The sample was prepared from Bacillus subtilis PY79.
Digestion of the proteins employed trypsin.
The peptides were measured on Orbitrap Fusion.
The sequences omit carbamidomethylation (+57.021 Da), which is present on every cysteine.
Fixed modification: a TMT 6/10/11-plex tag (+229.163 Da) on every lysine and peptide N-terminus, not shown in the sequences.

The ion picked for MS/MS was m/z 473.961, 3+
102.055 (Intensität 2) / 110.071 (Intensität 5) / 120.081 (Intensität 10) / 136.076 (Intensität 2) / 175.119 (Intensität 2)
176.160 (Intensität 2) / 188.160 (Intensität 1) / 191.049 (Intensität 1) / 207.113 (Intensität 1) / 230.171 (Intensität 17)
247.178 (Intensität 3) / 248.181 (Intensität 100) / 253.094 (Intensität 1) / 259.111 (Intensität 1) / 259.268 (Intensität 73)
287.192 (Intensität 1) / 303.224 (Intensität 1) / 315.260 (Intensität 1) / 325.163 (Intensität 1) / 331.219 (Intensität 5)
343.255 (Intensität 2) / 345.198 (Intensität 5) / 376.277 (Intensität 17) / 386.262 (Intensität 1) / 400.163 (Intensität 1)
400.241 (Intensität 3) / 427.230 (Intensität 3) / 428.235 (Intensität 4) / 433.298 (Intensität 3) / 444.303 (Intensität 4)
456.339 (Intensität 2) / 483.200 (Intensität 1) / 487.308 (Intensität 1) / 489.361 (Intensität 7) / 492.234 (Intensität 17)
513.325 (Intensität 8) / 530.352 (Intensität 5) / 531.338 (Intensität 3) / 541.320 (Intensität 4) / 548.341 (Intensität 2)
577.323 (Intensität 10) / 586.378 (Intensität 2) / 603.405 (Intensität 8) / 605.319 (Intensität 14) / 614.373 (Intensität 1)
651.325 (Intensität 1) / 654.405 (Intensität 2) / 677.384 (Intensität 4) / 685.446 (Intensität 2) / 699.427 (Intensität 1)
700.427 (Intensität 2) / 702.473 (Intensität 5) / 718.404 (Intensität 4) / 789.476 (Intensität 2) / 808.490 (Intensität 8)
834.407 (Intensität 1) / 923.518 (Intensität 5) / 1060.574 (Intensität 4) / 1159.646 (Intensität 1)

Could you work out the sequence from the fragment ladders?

Precursor neutral mass is 1418.861 Da (m/z 473.961, charge state 3+).

For the y series, read from the C-terminus and start from water plus a proton (19.018):
y1 376.277: +357.259 = K(+229.16)
y2 489.361: +113.084 = L/I
y3 603.405: +114.044 = N
y4 702.473: +99.068 = V
Delta mass, final y ion to intact peptide (MH+): 717.40 = residues left unassigned

b ladder from the N-terminus, baseline proton = 1.007:
b1 345.198: +344.191 = D with the terminal +229.16
b2 492.234: +147.036 = M(+15.99)
b3 605.319: +113.085 = L/I
b4 718.404: +113.085 = L/I

The spectrum is assigned to DM(ox)IIVNLK, calculated mass 1418.857 Da. The masses do not tell L from I, so that choice is not read from the ladders.

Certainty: near certain
Identified fragments:
mz,ion
230.171,cleaved tag
345.198,b1
376.277,y1
428.235,b2-CH4SO
489.361,y2
492.234,b2
541.320,b3-CH4SO
577.323,a3
586.378,y3-NH3
603.405,y3
605.319,b3
654.405,b4-CH4SO
685.446,y4-NH3
702.473,y4
718.404,b4